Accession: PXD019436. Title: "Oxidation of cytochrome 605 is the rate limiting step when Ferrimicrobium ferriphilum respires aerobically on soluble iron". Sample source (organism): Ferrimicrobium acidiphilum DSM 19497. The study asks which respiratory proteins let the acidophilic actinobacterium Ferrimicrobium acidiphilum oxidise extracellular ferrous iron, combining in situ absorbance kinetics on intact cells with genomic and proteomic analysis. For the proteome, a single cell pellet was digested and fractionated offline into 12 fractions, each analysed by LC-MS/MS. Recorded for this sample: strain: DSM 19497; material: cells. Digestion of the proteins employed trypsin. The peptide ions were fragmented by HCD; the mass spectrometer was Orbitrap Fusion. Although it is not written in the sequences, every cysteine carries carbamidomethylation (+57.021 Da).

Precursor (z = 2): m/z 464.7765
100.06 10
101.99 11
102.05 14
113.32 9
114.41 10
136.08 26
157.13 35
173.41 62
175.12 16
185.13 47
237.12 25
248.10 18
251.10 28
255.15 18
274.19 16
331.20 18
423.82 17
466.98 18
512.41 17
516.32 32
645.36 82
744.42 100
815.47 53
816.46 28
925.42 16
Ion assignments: 175.12 (y(1)), 274.19 (y(2)), 516.32 (y(4)), 645.36 (y(5)), 744.42 (y(6)), 815.47 (y(7)), 185.13 (b(2)), 157.13 (a(2)), 102.05 (E immonium)
Sequences that fit: {"LAVEEIVR": "99%"}
Monoisotopic mass: 927.5389 Da; Precursor error: -0.5 ppm; Bond coverage: 6 of 7; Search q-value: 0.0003; Protein's organism: Ferrimicrobium acidiphilum; Observed mass: 927.538 Da; Residues the ladder does not order: E5-I6